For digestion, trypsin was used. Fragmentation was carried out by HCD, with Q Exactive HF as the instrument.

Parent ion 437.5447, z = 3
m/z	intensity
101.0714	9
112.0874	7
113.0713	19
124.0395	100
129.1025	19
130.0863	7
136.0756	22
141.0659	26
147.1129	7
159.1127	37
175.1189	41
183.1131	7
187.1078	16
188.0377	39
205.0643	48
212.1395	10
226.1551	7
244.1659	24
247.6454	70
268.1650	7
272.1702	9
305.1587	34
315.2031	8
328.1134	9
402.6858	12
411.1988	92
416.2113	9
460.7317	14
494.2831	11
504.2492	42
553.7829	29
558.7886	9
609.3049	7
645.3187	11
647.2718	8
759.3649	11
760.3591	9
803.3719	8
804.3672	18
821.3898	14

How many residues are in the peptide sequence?
Peptide length = 11 residues.

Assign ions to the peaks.
y1: 175.1189
y3: 494.2831
y3(2+): 247.6454
y4: 609.3049
y4(2+): 305.1587
y6: 821.3898
y6(2+): 411.1988
y7(2+): 460.7317
y8(2+): 504.2492
y9(2+): 553.7829
b2: 205.0643
y6-H2O: 803.3719
y6-NH3: 804.3672
y6-NH3(2+): 402.6858
b2-CH4SO: 141.0659
p-CH4SO(3+): 416.2113
VS-CO internal: 159.1127
VS internal: 187.1078
PDD internal: 328.1134
R-NH3 immonium: 112.0874
Y immonium: 136.0756

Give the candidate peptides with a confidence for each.
GM(+15.99)VSVPDDYRR
Match confidence: 0.99

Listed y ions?
y1, y3, y4, y6, y7, y8 and y9.

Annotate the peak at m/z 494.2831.
The peak at m/z 494.2831 belongs to y3, i.e. the last 3 residues (YRR), charge 1+.

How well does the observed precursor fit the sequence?
The calculated m/z comes out at 437.5434, for an error of +2.9 ppm.

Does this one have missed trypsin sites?
The peptide has 1, after R10.